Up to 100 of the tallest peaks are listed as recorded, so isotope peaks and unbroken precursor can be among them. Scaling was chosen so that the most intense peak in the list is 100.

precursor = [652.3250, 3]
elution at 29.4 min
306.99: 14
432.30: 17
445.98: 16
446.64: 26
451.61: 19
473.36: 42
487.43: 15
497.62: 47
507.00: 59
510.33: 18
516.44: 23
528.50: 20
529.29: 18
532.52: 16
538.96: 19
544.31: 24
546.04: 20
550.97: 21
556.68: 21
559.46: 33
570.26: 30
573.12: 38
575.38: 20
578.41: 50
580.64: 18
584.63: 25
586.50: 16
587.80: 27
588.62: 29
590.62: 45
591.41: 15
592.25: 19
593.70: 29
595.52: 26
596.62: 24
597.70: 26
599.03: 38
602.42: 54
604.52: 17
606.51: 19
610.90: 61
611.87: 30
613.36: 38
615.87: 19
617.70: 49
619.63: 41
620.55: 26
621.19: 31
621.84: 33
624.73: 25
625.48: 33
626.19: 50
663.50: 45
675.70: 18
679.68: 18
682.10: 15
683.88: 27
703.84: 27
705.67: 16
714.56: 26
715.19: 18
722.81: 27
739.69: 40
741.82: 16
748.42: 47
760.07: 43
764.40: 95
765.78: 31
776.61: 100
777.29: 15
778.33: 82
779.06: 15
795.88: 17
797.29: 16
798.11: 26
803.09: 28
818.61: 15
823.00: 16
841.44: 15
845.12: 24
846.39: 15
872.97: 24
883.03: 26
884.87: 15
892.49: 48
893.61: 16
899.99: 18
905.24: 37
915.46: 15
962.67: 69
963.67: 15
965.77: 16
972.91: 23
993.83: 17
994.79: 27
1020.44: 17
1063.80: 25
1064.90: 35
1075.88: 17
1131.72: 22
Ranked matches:
  RFGSSAGLWTKDAAGSSEK | 99%
Modified residues: none | Formula: C84H131N25O29 | Theoretical neutral mass: 1953.9545 Da | Error: -0.7 ppm | Explained intensity: 25% | Bond coverage: 11 of 18 | Species: Gallus gallus
Matched peaks:
* 497.62 = y10^2+
* 532.52 = b10^2+ or y16^3+
* 578.41 = y6
* 590.62 = y11^2+
* 606.51 = b6
* 663.50 = b7
* 675.70 = y13^2+
* 764.40 = y8
* 776.61 = b8
* 797.29 = b16^2+
* 798.11 = y16^2+
* 892.49 = y9
* 893.61 = y9 M+1
* 899.99 = y18^2+
* 905.24 = b18^2+
* 962.67 = b9
* 963.67 = b9 M+1
* 1063.80 = b10

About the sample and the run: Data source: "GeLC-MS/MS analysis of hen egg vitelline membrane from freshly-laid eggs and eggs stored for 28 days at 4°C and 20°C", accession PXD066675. The sample comes from Gallus gallus. Recorded for this sample: strain: Lohmann Tradition laying hens; material: egg vitelline membrane; time: 28 days storage; treatment: storage at 4 °C. Digested with trypsin. Spectrometer: LTQ Orbitrap Velos. Low-resolution MS/MS; allow 0.5 m/z on fragment masses.